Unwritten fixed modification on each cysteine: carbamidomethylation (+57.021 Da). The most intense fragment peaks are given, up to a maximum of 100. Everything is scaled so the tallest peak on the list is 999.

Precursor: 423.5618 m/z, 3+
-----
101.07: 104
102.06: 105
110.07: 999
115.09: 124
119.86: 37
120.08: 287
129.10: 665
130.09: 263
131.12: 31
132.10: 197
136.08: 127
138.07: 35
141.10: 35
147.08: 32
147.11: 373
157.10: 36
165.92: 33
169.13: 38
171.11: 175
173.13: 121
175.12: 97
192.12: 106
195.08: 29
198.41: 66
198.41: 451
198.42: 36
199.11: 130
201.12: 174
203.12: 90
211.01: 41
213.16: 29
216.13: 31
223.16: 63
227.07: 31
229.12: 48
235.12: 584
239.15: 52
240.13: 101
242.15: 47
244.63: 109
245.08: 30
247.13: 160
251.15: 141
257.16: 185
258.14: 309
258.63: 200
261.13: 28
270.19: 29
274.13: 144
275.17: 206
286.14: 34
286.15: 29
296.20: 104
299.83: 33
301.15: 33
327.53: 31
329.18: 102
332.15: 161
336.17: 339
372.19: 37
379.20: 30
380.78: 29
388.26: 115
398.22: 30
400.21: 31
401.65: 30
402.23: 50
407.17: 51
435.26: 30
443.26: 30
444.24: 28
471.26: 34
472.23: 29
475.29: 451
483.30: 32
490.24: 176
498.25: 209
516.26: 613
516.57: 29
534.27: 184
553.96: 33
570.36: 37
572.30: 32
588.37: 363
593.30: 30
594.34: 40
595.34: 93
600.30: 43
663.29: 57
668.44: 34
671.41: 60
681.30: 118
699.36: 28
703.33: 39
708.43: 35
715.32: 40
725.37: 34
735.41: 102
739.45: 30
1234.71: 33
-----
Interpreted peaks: 101.07 Q immonium | 110.07 H immonium | 129.10 y1-18 | 130.09 y1-17 | 147.11 y1 | 171.11 internal PT-28 | 173.13 internal LS-28 | 199.11 internal PT | 201.12 internal LS | 235.12 b2 | 242.15 internal IQ | 257.16 y2-18 | 258.14 y2-17 | 258.63 b5-18^2 | 261.13 internal M(ox)L | 275.17 y2 | 329.18 internal SIQ | 332.15 b6-18^2 | 336.17 b3 | 388.26 y3 | 402.23 prec-64^3 | 475.29 y4 | 516.26 b5-18 | 534.27 b5 | 570.36 y5-18 | 588.37 y5 | 663.29 b6-18 | 671.41 y6-64 | 681.30 b6 | 735.41 y6
First choice: HPTPTM(ox)LSIQK [99%]
Mods: oxidation on M6
Molecular formula: C55H93N15O17S
Calculated monoisotopic mass: 1267.6595 Da
Explained intensity: 61%
Bonds covered: 8 of 10
Source protein: Transcription elongation regulator 1 (TCERG1, O14776)
Residues: 589-599
Residues whose order the peaks leave open: H1-P2, P4-T5

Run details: Sample source (organism): Homo sapiens. The sample: strain: HEK293; material: cells; fraction: 05. Protein digestion was performed with trypsin. Acquired with HCD fragmentation.